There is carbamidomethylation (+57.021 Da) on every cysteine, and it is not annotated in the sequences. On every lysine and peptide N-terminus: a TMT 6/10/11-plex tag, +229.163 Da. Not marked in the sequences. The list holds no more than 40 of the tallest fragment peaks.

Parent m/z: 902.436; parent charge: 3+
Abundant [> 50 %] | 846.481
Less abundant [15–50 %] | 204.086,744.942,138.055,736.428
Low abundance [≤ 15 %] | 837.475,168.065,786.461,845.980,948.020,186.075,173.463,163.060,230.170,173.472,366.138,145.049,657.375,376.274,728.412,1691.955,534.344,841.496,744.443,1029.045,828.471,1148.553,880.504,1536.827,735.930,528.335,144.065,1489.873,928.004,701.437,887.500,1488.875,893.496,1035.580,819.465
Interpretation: GLQEALN[Glycan:HexNAc2Hex5]GTK 90%
Modified residues: an N-glycan of composition HexNAc2Hex5 on N7; Elemental formula: C105[13C]8H191N17[15N]2O55; Calculated mass: 2704.2942 Da; Matched intensity: 74%; Backbone bonds with an ion: 6 of 9; Order taken from the database: G1-Q3, G8-T9
Peak assignments: HexNAc fragment oxonium (138.055), HexNAc fragment oxonium (144.065), HexNAc-2H2O oxonium (168.065), HexNAc-H2O oxonium (186.075), HexNAc oxonium (204.086), tag ion (230.170), HexHexNAc oxonium (366.138), y1+ (376.274), b3+ (528.335), y3+ (534.344), b4+ (657.375), b5+ (728.412), y5-NH3+ (744.443), Y0++ (744.942), b6+ (841.496), Y1++ (846.481), Y2++ (948.020), Y3++ (1029.045), Y0+ (1488.875), Y0+ iso1 (1489.873), Y1+ (1691.955)

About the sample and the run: Derived from Thermochaetoides thermophila. Cleaved with trypsin. Spectra from Q Exactive Plus, fragmentation method HCD.